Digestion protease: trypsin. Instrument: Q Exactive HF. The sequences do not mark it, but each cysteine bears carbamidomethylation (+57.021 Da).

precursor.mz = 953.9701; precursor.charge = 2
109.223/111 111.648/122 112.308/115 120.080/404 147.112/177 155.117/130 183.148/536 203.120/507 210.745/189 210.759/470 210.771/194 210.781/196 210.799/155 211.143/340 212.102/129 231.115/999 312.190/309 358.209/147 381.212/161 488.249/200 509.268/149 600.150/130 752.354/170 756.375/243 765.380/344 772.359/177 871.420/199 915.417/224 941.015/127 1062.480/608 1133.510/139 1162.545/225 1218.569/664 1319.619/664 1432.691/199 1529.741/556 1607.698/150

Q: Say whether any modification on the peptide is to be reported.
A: No, none.

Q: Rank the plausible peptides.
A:
* VMFPLTGVFYNEQYAK (confidence 99%)

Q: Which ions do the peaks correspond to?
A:
120.080 → Imm-F
147.112 → y1
183.148 → internal PL-CO
203.120 → a2
211.143 → internal PL
231.115 → b2
312.190 → internal PLT
358.209 → internal FPL
381.212 → y3
509.268 → y4
752.354 → y6
756.375 → y13-H2O(2+)
765.380 → y13(2+)
915.417 → y7
1062.480 → y8
1218.569 → y10
1319.619 → y11
1432.691 → y12
1529.741 → y13